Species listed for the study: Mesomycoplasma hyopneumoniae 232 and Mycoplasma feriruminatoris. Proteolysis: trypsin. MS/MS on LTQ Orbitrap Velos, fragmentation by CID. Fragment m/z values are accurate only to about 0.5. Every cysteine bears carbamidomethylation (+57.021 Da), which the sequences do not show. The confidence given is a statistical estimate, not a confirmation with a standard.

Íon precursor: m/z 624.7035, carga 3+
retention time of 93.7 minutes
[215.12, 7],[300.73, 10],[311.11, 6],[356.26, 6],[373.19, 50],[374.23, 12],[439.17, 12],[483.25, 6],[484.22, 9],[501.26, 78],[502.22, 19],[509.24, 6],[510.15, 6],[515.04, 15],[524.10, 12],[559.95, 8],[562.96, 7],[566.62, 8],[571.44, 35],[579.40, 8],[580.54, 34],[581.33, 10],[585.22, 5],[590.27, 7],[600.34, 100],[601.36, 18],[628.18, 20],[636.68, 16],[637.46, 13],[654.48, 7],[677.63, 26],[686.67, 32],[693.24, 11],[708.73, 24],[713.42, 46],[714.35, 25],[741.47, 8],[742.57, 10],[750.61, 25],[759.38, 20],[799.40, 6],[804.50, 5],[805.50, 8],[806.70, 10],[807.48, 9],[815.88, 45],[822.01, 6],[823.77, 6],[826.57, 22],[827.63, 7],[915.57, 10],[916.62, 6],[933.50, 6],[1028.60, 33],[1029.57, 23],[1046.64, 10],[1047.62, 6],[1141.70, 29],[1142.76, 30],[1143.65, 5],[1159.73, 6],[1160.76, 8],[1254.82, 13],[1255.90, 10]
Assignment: EILTPHEILLIVQPTR
Match confidence: confident, 99%
Modifications: none
Error: +0.3 ppm
Explained intensity: 74%
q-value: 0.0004
Protein: Sugar ABC transporter ATP-binding protein (mglA, Q5ZZT3)
Protein's organism: Mesomycoplasma hyopneumoniae
Neutral mass: 1871.089 Da
Labelled peaks:
[215.12, 7] = a2,[300.73, 10] = y5²⁺,[311.11, 6] = unassigned,[356.26, 6] = unassigned,[373.19, 50] = y3,[374.23, 12] = y3 M+1,[439.17, 12] = b4-H2O,[483.25, 6] = y4-H2O,[484.22, 9] = y4-NH3,[501.26, 78] = y4,[502.22, 19] = y4 M+1,[509.24, 6] = unassigned,[510.15, 6] = unassigned,[515.04, 15] = b9-H2O²⁺,[524.10, 12] = b9²⁺,[559.95, 8] = unassigned,[562.96, 7] = unassigned,[566.62, 8] = unassigned,[571.44, 35] = b10-H2O²⁺,[579.40, 8] = unassigned,[580.54, 34] = b10²⁺,[581.33, 10] = unassigned,[585.22, 5] = unassigned,[590.27, 7] = unassigned,[600.34, 100] = y5,[601.36, 18] = y5 M+1,[628.18, 20] = unassigned,[636.68, 16] = b11²⁺,[637.46, 13] = unassigned,[654.48, 7] = unassigned,[677.63, 26] = b12-H2O²⁺,[686.67, 32] = b12²⁺,[693.24, 11] = unassigned,[708.73, 24] = y12²⁺,[713.42, 46] = y6,[714.35, 25] = y6 M+1,[741.47, 8] = b13-H2O²⁺,[742.57, 10] = unassigned,[750.61, 25] = b13²⁺,[759.38, 20] = y13²⁺,[799.40, 6] = unassigned,[804.50, 5] = unassigned,[805.50, 8] = unassigned,[806.70, 10] = y14-H2O²⁺,[807.48, 9] = unassigned,[815.88, 45] = y14²⁺,[822.01, 6] = unassigned,[823.77, 6] = unassigned,[826.57, 22] = y7,[827.63, 7] = y7 M+1,[915.57, 10] = unassigned,[916.62, 6] = unassigned,[933.50, 6] = b8,[1028.60, 33] = b9-H2O,[1029.57, 23] = b9-H2O M+1,[1046.64, 10] = b9,[1047.62, 6] = b9 M+1,[1141.70, 29] = unassigned,[1142.76, 30] = unassigned,[1143.65, 5] = unassigned,[1159.73, 6] = b10,[1160.76, 8] = unassigned,[1254.82, 13] = unassigned,[1255.90, 10] = unassigned